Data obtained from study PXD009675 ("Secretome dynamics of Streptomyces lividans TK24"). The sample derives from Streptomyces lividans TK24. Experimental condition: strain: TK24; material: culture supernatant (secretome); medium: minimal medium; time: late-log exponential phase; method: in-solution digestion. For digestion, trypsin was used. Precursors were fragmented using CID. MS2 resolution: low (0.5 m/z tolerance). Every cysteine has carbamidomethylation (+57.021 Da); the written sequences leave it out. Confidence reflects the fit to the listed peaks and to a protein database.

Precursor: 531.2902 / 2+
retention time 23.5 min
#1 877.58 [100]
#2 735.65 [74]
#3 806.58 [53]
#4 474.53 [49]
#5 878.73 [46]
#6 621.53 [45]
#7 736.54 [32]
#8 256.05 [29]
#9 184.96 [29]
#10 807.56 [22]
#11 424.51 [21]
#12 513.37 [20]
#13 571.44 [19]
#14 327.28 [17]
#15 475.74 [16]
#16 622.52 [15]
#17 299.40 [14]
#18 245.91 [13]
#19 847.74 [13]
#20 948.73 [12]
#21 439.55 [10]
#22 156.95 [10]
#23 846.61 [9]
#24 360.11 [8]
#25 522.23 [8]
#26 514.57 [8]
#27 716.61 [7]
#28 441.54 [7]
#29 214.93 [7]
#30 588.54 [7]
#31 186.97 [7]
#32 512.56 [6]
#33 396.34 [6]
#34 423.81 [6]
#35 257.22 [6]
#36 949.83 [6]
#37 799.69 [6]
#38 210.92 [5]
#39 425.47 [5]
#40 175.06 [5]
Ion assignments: 175.06 is y1; 474.53 is y4; 621.53 is y5; 735.65 is y6; 806.58 is y7; 877.58 is y8; 439.55 is y8 2+; 948.73 is y9; 256.05 is b3; 327.28 is b4; 441.54 is b5; 588.54 is b6; 571.44 is b6-NH3; 799.69 is b8-NH3; 299.40 is a4; 522.23 is precursor-H2O 2+; 622.52 is y5 13C; 736.54 is y6 13C; 807.56 is y7 13C; 878.73 is y8 13C; 949.83 is y9 13C
ID: LAAANFDLAR
ID confidence: 99%
Modifications: none
Elemental formula: C47H76N14O14
Theoretical neutral mass: 1060.5665 Da
Error: -0.7 ppm
Bond coverage: 7 of 9
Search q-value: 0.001
Protein: Solute-binding protein (SLIV_00915, A0ABN4DJS6)
Protein's organism: Streptomyces lividans
Observed mass: 1060.566 Da